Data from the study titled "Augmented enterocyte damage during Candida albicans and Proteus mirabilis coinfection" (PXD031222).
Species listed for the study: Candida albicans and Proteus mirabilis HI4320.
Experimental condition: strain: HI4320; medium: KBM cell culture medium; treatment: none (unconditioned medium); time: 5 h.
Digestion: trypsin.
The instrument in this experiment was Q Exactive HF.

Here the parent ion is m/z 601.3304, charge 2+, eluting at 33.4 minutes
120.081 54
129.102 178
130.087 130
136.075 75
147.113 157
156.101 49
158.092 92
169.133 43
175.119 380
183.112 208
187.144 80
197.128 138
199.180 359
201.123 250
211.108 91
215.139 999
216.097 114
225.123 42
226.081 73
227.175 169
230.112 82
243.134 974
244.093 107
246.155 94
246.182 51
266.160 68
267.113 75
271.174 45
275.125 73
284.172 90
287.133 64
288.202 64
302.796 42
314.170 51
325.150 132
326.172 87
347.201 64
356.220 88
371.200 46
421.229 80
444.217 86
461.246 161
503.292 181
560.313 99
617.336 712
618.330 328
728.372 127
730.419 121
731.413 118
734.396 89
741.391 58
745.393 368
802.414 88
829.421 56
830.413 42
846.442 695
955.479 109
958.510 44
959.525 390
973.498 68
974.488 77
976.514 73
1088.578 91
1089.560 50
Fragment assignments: y1 at 175.119; y2 at 246.155; y3 at 347.201; y4 at 461.246; y5 at 560.313; y6 at 617.336; y7 at 745.393; y8 at 846.442; y9 at 959.525; b2 at 243.134; b3 at 356.220; y1-NH3 at 158.092; y4-NH3 at 444.217; y7-NH3 at 728.372; y8-NH3 at 829.421; b2-H2O at 225.123; a2 at 215.139; NT internal at 216.097; TQ internal at 230.112; TQG internal at 287.133
Candidates: {"IEITQGVNTAR": 0.99}
Modifications: none
Formula: C50H88N16O18
Calculated monoisotopic mass: 1200.6463 Da
Precursor error: -0.0 ppm
Matched intensity: 55%
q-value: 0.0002
Protein: Tol-Pal system protein TolB (tolB, B4ESS4)
Protein's organism: Proteus mirabilis
Measured neutral mass: 1200.646 Da